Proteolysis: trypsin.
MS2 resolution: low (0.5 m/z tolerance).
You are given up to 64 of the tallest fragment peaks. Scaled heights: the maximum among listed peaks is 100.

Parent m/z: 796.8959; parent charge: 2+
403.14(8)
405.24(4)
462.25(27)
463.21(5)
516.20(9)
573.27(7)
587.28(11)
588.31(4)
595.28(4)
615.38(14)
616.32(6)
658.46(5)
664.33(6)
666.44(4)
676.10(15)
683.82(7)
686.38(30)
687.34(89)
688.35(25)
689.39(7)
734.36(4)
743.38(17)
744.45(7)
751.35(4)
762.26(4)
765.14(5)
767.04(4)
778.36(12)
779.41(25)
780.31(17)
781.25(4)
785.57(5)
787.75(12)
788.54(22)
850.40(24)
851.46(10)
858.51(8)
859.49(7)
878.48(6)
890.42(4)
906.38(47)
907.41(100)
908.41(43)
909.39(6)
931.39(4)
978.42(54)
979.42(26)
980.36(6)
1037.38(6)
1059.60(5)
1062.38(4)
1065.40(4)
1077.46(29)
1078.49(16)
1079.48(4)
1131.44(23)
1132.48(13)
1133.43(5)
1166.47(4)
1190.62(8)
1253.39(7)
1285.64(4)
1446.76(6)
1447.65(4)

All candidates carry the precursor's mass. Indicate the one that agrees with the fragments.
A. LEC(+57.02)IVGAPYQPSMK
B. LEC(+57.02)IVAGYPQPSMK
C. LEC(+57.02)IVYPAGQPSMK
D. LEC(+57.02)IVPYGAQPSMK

B, which is LEC(+57.02)IVAGYPQPSMK.

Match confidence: 0.99
Fragment assignments:
* 907.41 = y8
* 687.34 = y6
* 978.42 = y9
* 906.38 = b8
* 908.41 = y8 isotope
* 686.38 = b6
* 1077.46 = y10
* 462.25 = y4
* 979.42 = y9 isotope
* 688.35 = y6 isotope
* 850.40 = y7
* 1131.44 = b10
* 743.38 = b7
* 1078.49 = y10 isotope
* 676.10 = y12(2+)
* 615.38 = b5
* 1132.48 = b10 isotope
* 787.75 = precursor-H2O(2+)
* 587.28 = a5
* 851.46 = y7 isotope
* 516.20 = b4
* 1190.62 = y11
* 403.14 = b3
* 744.45 = b7 isotope
* 573.27 = y5-NH3
* 878.48 = a8
* 616.32 = b5 isotope
* 1446.76 = b13
* 463.21 = y4 isotope
* 1059.60 = y10-H2O
* 890.42 = y8-NH3
* 1447.65 = b13 isotope